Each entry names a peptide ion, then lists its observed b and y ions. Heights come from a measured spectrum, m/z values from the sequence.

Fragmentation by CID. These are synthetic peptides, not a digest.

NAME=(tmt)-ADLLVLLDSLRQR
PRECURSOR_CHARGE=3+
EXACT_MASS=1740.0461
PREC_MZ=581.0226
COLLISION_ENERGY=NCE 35
Mass,RelativeIntensity,Ion
175.119,4,y1
230.143,12,y3^2
286.685,1,y4^2
301.207,5,b1
303.178,7,y2
330.201,100,y5^2
387.714,4,y6^2
416.234,20,b2
444.257,7,y7^2
459.279,7,y3
500.799,4,y8^2
529.318,19,b3
550.333,12,y9^2
606.875,3,y10^2
642.402,63,b4
659.395,13,y5
663.417,46,y11^2
719.945,21,b11^2
720.930,26,y12^2
741.471,65,b5
774.422,8,y6
783.974,38,b12^2
854.555,27,b6
887.506,3,y7
967.639,4,b7
1000.590,1,y8
1082.666,35,b8
1169.698,2,b9

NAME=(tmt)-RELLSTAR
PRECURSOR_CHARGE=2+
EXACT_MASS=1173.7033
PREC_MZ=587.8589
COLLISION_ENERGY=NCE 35
Mass,RelativeIntensity,Ion
175.119,34,y1
246.156,9,y2
274.164,1,y5^2
347.204,6,y3
371.245,8,b4^2
386.271,62,b1
414.761,4,b5^2
434.236,12,y4
465.285,19,b6^2
500.803,70,b7^2
515.314,33,b2
547.320,18,y5
628.398,6,b3
660.404,58,y6
741.482,14,b4
789.446,92,y7
828.514,5,b5
929.562,16,b6
1000.599,100,b7

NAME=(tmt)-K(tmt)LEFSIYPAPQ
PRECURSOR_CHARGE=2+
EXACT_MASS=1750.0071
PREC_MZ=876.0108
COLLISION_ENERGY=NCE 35
Mass,RelativeIntensity,Ion
244.129,1,y2
412.219,13,y4
532.331,6,b5^2
575.282,14,y5
588.873,17,b6^2
670.405,44,b7^2
688.366,2,y6
718.931,18,b8^2
754.450,100,b9^2
775.398,2,y7
802.976,29,b10^2
1063.655,7,b5
1176.739,22,b6
1339.803,53,b7
1507.892,21,b9

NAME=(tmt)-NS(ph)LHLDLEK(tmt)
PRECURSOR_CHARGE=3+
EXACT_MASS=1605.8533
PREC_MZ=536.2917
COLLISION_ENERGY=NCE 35
Mass,RelativeIntensity,Ion
309.705,3,y3^2
344.213,2,b1
367.218,23,y4^2
376.276,40,y1
381.181,84,b4^2
423.760,20,y5^2
437.723,19,b5^2
492.290,25,y6^2
495.236,100,b6^2
505.318,65,y2
511.211,12,b2
548.832,32,y7^2
551.778,24,b7^2
616.300,26,b8^2
618.402,57,y3
624.296,2,b3
632.331,1,y8^2
733.429,85,y4
761.354,11,b4
846.513,39,y5

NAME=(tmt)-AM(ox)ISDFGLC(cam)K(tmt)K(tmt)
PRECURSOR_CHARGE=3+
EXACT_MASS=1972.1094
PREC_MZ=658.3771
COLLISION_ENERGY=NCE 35
Mass,RelativeIntensity,Ion
301.207,3,b1
367.270,1,y2^2
376.276,4,y1
447.286,5,y3^2
448.243,2,b2
503.828,3,y4^2
532.339,3,y5^2
561.327,3,b3
605.873,100,y6^2
648.359,2,b4
663.386,1,y7^2
706.902,6,y8^2
733.534,1,y2
763.386,23,b5
799.428,6,b10^2
836.962,4,y10^2
893.564,2,y3
910.454,13,b6
967.476,1,b7

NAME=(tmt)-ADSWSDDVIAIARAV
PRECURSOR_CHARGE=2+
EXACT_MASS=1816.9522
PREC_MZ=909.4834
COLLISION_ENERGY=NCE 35
Mass,RelativeIntensity,Ion
301.207,8,b1
345.224,2,y3
416.262,66,y4
503.266,16,b3
529.346,6,y5
565.314,2,y11^2
600.383,15,y6
658.354,1,y12^2
689.346,17,b4
701.870,2,y13^2
713.467,15,y7
759.383,2,y14^2
776.378,11,b5
812.535,100,y8
815.425,66,b13^2
850.944,36,b14^2
891.405,64,b6
927.562,65,y9
1006.432,98,b7
1042.589,10,y10
1105.500,30,b8
1129.621,21,y11
1218.584,19,b9
1289.621,19,b10
1315.700,10,y12
1402.705,65,b11
1473.742,4,b12
1517.759,12,y14

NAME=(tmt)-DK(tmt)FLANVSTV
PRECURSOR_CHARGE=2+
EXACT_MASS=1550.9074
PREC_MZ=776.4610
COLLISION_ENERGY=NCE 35
Mass,RelativeIntensity,Ion
345.197,9,b1
517.326,9,b5^2
574.347,48,b6^2
604.366,100,y9^2
623.882,89,b7^2
667.398,66,b8^2
702.455,4,b2
703.398,5,y7
717.922,37,b9^2
849.523,3,b3
850.467,2,y8
962.608,6,b4
1033.645,7,b5
1147.688,4,b6
1207.725,8,y9
1246.756,4,b7
1333.788,2,b8

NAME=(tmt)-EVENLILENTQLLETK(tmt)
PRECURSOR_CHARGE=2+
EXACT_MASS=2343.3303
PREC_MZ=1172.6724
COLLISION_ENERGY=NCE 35
Mass,RelativeIntensity,Ion
359.213,89,b1
376.276,53,y1
458.281,26,b2
477.323,26,y2
587.324,15,b3
588.345,6,y8^2
606.366,32,y3
701.367,64,b4
709.409,23,y10^2
719.450,40,y4
814.451,83,b5
822.493,11,y12^2
832.534,55,y5
879.514,6,y13^2
927.535,57,b6
944.035,9,y14^2
960.593,19,y6
993.570,38,y15^2
1040.619,53,b7
1061.640,68,y7
1283.704,13,b9
1304.726,43,y9
1384.752,15,b10
1417.810,100,y10
1512.811,4,b11
1530.894,21,y11
1625.895,9,b12
1643.978,28,y12
1738.979,2,b13
1758.021,28,y13
1868.021,6,b14
1969.069,13,b15
1986.132,28,y15